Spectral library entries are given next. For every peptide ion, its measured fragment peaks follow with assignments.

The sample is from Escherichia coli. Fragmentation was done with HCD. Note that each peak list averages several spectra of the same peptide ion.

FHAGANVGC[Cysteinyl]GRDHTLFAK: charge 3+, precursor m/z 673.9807
147.114	14.39 [y1]
166.062	18.15
209.105	9.09 [int(HA)]
212.120	8.22
218.152	14.10 [y2]
251.123	4.82
257.142	24.88 [a2]
268.110	27.76
285.137	100.00 [b2]
301.189	3.44
356.175	21.07 [b3]
365.221	13.44 [y3]
478.305	4.47 [y4]
514.886	3.90
552.580	3.95
579.355	4.28 [y5]
618.959	3.77
624.962	35.79 [y17+++]
629.762	4.05
662.306	15.01 [y11++]
667.983	4.88 [precursor-H2O+++]
668.321	9.22 [precursor-H2O+++ M+1]
668.677	4.86
686.305	5.88
716.415	5.22 [y6]
759.836	13.15
765.417	5.81
768.859	5.06 [y13++]
795.357	8.94
804.381	3.91 [y14++]
819.361	3.72 [b15-H2O++]
821.959	4.39
824.889	5.51
828.366	5.89 [b15++]
832.890	31.25 [y15++]
859.402	12.51 [y16-H2O++]
868.409	87.35 [y16++]
872.480	11.32
1323.602	4.79 [y11]
1371.585	4.58
Match probability: 0.99